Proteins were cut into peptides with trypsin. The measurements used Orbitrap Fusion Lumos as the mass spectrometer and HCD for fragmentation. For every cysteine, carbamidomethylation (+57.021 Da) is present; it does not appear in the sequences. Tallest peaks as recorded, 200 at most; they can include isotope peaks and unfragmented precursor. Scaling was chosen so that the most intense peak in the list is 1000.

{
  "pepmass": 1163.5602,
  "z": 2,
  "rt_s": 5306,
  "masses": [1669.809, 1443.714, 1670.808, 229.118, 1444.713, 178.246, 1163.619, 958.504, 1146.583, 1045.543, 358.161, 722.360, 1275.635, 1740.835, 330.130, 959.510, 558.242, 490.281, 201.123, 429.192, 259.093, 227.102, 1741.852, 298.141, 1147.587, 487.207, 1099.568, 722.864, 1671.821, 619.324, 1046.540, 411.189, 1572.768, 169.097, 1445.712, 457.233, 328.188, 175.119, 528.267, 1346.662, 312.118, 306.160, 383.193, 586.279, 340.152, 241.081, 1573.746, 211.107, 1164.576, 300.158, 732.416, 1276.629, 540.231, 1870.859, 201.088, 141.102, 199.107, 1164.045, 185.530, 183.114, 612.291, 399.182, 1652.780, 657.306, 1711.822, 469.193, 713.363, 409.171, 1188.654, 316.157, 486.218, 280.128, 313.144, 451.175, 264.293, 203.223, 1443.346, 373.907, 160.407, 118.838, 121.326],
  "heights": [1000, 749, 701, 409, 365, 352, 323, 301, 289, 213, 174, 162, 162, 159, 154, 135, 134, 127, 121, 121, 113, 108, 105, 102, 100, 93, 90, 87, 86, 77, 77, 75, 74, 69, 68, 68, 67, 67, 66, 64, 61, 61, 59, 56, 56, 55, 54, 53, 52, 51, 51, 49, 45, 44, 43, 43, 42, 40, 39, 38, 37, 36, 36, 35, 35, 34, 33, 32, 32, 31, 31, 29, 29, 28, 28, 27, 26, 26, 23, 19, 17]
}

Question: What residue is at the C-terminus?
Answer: R (arginine).

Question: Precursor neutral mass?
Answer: Computed: 2325.106 Da. Method: (m/z − 1.00728) × 2.

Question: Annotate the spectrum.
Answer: y1 175.119; y2 306.160; y4 490.281; y5 619.324; y6 732.416; y8 958.504; y9 1045.543; y10 1146.583; y11 1275.635; y12 1346.662; y13 1443.714; y13 2+ 722.360; y14 1572.768; y15 1669.809; y16 1740.835; b2 229.118; b3 328.188; b4 457.233; b5 586.279; b6 657.306; y13-H2O 2+ 713.363; y15-NH3 1652.780; b2-H2O 211.107; a2 201.123; internal-AP-CO 141.102; internal-AP 169.097; internal-PE-CO 199.107; internal-EA 201.088; internal-PE 227.102; internal-EE-H2O 241.081; internal-EE 259.093; internal-EAP-H2O 280.128; internal-EAP 298.141; internal-EEA-H2O 312.118; internal-EEA 330.130; internal-EVE-H2O 340.152; internal-EVE 358.161; internal-PAETS 486.218; internal-EVEE 487.207; y13 2+ isotope 722.864; y8 isotope 959.510; y9 isotope 1046.540; y10 isotope 1147.587; y11 isotope 1276.629; y13 isotope 1444.713; y13 2nd isotope 1445.712; y15 isotope 1670.808; y15 2nd isotope 1671.821; y16 isotope 1741.852

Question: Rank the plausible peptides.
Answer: VEVEEAPEPAETSPEIEALMR
P(correct): 99%
Other possibilities: none found

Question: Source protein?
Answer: Lon protease (lon, Q2RL28), residues 106 to 126; the same sequence is also encoded elsewhere (other genes: 1).

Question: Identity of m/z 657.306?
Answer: The ion b6 accounts for m/z 657.306: the first 6 residues (VEVEEA), charge 1+.

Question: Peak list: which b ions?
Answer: b2, b3, b4, b5 and b6.